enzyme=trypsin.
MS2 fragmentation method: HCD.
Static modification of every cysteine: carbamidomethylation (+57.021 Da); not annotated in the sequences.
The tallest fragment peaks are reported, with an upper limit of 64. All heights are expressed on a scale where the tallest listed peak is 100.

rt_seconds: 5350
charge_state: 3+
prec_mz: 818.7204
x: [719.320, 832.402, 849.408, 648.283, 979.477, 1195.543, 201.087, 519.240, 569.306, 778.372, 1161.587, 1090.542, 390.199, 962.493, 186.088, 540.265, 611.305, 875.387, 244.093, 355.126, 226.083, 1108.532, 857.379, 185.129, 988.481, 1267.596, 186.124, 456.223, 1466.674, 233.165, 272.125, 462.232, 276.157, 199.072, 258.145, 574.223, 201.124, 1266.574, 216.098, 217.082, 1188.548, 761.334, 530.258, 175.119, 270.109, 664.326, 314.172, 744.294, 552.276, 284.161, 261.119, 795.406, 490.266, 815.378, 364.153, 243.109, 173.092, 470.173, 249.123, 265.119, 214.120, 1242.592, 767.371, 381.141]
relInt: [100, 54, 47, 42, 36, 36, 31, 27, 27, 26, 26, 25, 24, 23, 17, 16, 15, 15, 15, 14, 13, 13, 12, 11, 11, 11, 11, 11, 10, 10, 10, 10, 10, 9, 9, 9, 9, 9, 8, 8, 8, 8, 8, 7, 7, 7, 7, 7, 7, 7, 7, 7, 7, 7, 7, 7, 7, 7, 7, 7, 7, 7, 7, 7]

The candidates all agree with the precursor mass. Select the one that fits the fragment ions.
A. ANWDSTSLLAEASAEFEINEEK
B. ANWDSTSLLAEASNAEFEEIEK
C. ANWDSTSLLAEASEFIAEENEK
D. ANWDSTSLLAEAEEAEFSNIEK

Answer: C
Matched b and y fragment ions: 11 for A, 10 for B, 16 for C and 9 for D.

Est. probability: 99%
Identified fragments: int AE-CO at 173.092, int LA at 185.129, b2 at 186.088, int SE-H2O at 199.072, int AE at 201.087, int SL at 201.124, int EN-CO at 216.098, int SE at 217.082, int EN-H2O at 226.083, int EN at 244.093, y2-H2O at 258.145, int AEA at 272.125, y2 at 276.157, int LAE at 314.172, y3 at 390.199, b4-NH3 at 470.173, y4 at 519.240, b5 at 574.223, y5 at 648.283, y6 at 719.320, b7-H2O at 744.294, y7-NH3 at 815.378, y7 at 832.402, b8-H2O at 857.379, b8 at 875.387, y8 at 979.477, b9 at 988.481, y9 at 1108.532, b11 at 1188.548, y10 at 1195.543, y11 at 1266.574, y13 at 1466.674